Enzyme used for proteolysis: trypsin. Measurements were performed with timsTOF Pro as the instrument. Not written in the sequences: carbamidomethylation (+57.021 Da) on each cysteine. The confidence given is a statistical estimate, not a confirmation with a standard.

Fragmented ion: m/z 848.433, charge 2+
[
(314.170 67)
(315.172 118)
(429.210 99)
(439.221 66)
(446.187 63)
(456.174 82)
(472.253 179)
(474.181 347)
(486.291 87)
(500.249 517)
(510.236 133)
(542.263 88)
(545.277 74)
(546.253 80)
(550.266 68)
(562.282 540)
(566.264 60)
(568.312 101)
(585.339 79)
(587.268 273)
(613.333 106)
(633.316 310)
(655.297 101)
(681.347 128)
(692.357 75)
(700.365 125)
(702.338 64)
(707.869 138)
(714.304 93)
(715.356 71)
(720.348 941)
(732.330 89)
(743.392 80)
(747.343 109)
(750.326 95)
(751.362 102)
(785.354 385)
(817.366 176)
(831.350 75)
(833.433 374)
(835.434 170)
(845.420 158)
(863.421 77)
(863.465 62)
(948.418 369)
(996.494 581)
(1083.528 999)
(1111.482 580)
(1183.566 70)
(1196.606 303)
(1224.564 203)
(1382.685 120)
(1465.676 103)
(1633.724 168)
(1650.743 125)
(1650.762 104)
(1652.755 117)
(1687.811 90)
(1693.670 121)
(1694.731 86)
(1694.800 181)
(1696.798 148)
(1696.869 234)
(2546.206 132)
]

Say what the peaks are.
ion	m/z
y_6	562.282
y_7 +A	633.316
y_8 +S	720.348
y_9 +I	833.433
y_10 +Y	996.494
y_11 +S	1083.528
y_11^2	542.263
y_12 +I	1196.606
y_13 +W	1382.685
b_3 +ALE	314.170
b_4 +W	500.249
b_5 +I	613.333
b_6 +S	700.365
b_7 +Y	863.421
y_8-H2O	702.338
b_7-H2O	845.420
a_4	472.253
a_5	585.339
a_7	835.434
LEW internal	429.210
WISY internal	550.266

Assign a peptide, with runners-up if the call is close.
1. ALEWISYISAPSGSSK (confidence 0.99)

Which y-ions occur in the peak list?
y6, y7, y8, y9, y10, y11, y12 and y13.

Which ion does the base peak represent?
Peak m/z 1083.528 -> y_11: the last 11 residues (SYISAPSGSSK), charge 1+.

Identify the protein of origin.
Ig-like domain-containing protein (A0A8C1P0X8, Cyprinus carpio), residues 72 to 87 (shared; other genes: 2).